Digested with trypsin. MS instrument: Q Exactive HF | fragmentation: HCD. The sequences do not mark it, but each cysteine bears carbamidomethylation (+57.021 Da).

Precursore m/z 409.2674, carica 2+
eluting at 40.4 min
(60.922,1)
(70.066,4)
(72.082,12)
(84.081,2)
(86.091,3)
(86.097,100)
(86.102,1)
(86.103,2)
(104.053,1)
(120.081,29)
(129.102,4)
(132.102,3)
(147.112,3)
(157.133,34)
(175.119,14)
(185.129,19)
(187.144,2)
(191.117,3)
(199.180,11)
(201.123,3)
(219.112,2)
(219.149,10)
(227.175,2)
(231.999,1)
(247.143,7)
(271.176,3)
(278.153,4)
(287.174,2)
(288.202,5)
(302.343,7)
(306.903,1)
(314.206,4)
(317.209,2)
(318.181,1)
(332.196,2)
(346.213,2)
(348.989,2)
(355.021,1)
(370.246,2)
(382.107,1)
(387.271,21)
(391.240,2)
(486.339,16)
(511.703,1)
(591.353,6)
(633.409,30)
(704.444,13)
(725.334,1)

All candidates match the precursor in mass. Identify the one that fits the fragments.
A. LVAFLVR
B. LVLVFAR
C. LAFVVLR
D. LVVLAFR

(C)

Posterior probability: 99%
Ions assigned: 86.097 imm L/I, 157.133 a2, 633.409 y5, 120.081 imm F, 387.271 y3, 185.129 b2, 486.339 y4, 175.119 y1, 704.444 y6, 72.082 imm V, 219.149 internal-FV-CO, 247.143 internal-FV, 288.202 y2, 271.176 y2-NH3, 191.117 internal-AF-CO, 370.246 y3-NH3, 317.209 y5++, 332.196 b3, 346.213 internal-FVV, 219.112 internal-AF, 318.181 internal-AFV